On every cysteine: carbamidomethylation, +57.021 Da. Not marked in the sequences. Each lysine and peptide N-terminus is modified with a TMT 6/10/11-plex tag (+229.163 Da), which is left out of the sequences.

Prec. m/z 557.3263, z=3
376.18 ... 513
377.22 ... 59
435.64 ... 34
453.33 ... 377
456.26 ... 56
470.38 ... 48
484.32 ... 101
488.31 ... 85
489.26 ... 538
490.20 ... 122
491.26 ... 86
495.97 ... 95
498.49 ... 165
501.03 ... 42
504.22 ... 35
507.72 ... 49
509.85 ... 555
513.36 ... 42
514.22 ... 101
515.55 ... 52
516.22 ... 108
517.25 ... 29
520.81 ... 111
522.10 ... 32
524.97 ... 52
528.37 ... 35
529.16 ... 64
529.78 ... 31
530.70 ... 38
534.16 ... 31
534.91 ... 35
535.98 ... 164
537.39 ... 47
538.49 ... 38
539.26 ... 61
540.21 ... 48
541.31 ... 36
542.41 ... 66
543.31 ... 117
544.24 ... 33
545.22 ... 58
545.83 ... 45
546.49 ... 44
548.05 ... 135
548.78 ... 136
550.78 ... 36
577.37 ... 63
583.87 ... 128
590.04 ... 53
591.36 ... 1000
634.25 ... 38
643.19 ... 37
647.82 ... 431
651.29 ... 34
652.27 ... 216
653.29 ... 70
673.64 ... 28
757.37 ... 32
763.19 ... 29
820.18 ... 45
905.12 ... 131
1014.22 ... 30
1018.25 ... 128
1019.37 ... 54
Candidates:
  SNIVDM[Oxidation]LYLK (0.99)
PTMs: oxidation on M6; Formula: C70[13C]8H130N14[15N]2O21S; Calculated monoisotopic mass: 1668.9526 Da; Precursor error: +2.7 ppm; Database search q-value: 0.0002; Protein match: Metal transporter CNNM3 (CNNM3, Q8NE01); Organism: Homo sapiens; Neutral mass: 1668.957 Da
Annotation:
m/z 376.18: y1
m/z 489.26: y2
m/z 652.27: y3
m/z 514.22: y6(2+)
m/z 643.19: b4
m/z 453.33: b6(2+)
m/z 509.85: b7(2+)
m/z 591.36: b8(2+)
m/z 647.82: b9(2+)
m/z 634.25: y3-H2O
m/z 516.22: a3
m/z 377.22: y1 iso1
m/z 490.20: y2 iso1
m/z 653.29: y3 iso1

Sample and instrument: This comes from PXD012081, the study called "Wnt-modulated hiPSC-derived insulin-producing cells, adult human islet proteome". Sample: Homo sapiens. Peptides were produced with trypsin as the protease. Instrument = Orbitrap Fusion; fragmentation = CID. Fragment m/z values are accurate only to about 0.5.